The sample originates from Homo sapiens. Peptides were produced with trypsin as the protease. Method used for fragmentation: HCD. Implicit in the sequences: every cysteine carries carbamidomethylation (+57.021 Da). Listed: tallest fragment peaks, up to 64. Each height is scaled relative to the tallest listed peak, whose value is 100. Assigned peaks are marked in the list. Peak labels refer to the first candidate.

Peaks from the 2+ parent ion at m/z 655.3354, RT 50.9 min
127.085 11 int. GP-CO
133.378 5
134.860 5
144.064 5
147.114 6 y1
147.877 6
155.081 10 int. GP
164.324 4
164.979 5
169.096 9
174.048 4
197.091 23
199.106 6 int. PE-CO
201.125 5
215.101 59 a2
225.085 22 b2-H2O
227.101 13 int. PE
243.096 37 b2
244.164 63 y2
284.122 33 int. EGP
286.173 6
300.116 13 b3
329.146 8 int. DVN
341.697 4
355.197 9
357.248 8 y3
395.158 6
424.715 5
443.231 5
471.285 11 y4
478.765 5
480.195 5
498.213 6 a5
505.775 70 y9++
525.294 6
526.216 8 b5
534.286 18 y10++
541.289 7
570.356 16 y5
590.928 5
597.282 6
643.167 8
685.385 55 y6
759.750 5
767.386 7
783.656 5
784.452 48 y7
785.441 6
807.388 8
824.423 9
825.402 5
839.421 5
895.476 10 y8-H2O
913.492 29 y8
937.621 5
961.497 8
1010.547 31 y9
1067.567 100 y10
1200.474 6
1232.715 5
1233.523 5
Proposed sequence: [+42.0106]-AEGPEVDVNLPK
Estimated confidence: 99%
PTMs: acetylation on the N-terminus | Formula: C57H92N14O21 | Explained intensity: 75% | Backbone bonds with an ion: 10 of 11 | Taxon: Homo sapiens